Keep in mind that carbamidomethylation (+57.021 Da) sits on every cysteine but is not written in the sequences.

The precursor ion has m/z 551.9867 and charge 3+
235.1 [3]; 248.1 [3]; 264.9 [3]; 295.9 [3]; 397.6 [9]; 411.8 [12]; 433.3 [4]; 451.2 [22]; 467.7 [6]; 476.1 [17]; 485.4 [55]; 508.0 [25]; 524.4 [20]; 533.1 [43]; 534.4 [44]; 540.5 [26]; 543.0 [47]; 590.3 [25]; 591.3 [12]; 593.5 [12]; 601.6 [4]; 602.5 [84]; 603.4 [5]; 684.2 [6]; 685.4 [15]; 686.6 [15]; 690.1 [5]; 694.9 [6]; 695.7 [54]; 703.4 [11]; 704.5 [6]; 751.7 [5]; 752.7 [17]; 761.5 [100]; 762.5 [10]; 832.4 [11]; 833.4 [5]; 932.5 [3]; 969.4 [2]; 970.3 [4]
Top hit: K(+4)K(+4)GEPHHELPPGSTK(+4) (prob. 0.99)
PTMs: a SILAC label on K1, a SILAC label on K2 and a SILAC label on K15; Molecular formula: C72H104[2H]12N22O22; Explained intensity: 71%; Backbone bonds with an ion: 7 of 14; From protein: Cellular tumor antigen p53 (TP53, P04637); Position in protein: 291-305; Order not fixed by the main ion series: G3-E4, P5-H6, P10-K15
Identified fragments:
235.1 → y2-NH3
248.1 → b2-NH3
411.8 → b7++
433.3 → b4-H2O
451.2 → b4
485.4 → y9++
508.0 → y14+++
533.1 → b9++
590.3 → y6
591.3 → y6 isotope
593.5 → y11-H2O++
602.5 → y11++
685.4 → b6
686.6 → y13-H2O++
695.7 → y13++
703.4 → y7
704.5 → y7 isotope
752.7 → b14++ or y14-H2O++
761.5 → y14++
832.4 → y8
833.4 → y8 isotope
969.4 → y9

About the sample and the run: The sample was sourced from Homo sapiens. SILAC (light/medium/heavy) GFP-Trap IP, SDS-PAGE, ten gel slices, in-gel trypsin digestion, nanoLC on LTQ Orbitrap Elite, CID in ion trap. Sample details: strain: Flp-In T-REx 293; material: cells; time: 3 h induction. The protease used was trypsin. Run on LTQ Orbitrap Elite. Fragment tolerance: 0.5 m/z.